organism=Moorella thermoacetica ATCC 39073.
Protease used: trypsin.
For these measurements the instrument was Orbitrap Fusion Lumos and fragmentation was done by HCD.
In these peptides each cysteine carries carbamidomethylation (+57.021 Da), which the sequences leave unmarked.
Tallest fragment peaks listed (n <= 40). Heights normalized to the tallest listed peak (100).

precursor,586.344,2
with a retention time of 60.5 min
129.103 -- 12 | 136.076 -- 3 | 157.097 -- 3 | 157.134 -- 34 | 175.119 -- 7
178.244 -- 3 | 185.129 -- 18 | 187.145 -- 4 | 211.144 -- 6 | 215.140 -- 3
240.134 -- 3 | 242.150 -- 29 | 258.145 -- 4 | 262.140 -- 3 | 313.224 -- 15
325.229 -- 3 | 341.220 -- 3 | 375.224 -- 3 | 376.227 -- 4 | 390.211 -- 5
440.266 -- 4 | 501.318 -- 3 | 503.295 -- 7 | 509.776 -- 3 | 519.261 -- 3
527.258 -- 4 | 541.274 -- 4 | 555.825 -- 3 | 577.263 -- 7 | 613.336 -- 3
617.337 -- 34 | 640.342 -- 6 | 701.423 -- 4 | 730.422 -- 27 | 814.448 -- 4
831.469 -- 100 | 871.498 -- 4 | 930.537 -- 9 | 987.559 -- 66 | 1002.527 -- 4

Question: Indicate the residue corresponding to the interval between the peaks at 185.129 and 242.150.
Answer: Measured gap 57.021 versus residue mass 57.021: a match to glycine (G).

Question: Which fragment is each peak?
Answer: {"129.103": "int GV-CO", "157.097": "int GV", "157.134": "a2", "175.119": "y1", "185.129": "b2", "187.145": "int TI-CO", "215.140": "int TI", "240.134": "int GVT-H2O", "242.150": "b3", "258.145": "int GVT", "313.224": "a4", "341.220": "b4", "390.211": "y3", "503.295": "y4", "617.337": "y5", "730.422": "y6", "814.448": "y7-NH3", "831.469": "y7", "930.537": "y8", "987.559": "y9"}

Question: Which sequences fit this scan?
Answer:
1. ALGVTINLNTR 0.99

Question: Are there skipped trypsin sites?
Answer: Missed sites: 0.